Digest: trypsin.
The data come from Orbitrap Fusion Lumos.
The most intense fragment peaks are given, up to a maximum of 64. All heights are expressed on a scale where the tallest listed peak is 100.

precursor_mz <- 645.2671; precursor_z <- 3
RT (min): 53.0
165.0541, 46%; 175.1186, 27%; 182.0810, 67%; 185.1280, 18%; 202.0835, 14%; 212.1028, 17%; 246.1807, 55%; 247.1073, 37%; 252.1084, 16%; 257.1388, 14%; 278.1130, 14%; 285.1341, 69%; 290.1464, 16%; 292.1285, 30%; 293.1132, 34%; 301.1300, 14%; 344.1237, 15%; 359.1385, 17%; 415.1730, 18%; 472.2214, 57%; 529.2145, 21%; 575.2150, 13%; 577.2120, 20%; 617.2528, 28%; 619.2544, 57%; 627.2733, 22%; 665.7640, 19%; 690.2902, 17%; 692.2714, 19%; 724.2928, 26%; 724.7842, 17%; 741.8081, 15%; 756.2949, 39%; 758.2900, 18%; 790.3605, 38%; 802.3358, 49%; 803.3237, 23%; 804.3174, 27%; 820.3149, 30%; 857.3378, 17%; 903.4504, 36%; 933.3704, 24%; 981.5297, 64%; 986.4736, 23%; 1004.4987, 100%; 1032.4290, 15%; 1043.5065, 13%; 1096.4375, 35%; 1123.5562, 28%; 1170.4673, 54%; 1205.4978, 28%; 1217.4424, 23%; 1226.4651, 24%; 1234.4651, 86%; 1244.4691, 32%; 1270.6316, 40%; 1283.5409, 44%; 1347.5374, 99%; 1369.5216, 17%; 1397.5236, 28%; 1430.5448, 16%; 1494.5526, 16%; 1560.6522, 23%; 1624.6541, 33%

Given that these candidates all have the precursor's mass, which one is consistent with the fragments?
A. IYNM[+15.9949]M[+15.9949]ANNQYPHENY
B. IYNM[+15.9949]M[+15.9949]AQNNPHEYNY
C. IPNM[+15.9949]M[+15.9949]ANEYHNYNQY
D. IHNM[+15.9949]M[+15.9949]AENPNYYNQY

(C)
Compare the matched b and y ions: 2 for A, 2 for B, 9 for C and 3 for D.

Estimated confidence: firm
Labelled peaks: 182.0810: y1, 575.2150: y13^3, 472.2214: b4, 619.2544: b5, 690.2902: b6, 933.3704: b8, 1096.4375: b9, 617.2528: b10^2, 1347.5374: b11, 1624.6541: b13, 292.1285: y2-18, 293.1132: y2-17, 1226.4651: y9-18, 1283.5409: b11-64, 665.7640: b11-17^2, 1560.6522: b13-64, 804.3174: b13-17^2, 359.1385: int(PNM[+15.9949]), 415.1730: int(YHN), 529.2145: int(HNYN), 577.2120: int(PNM[+15.9949]M[+15.9949]A)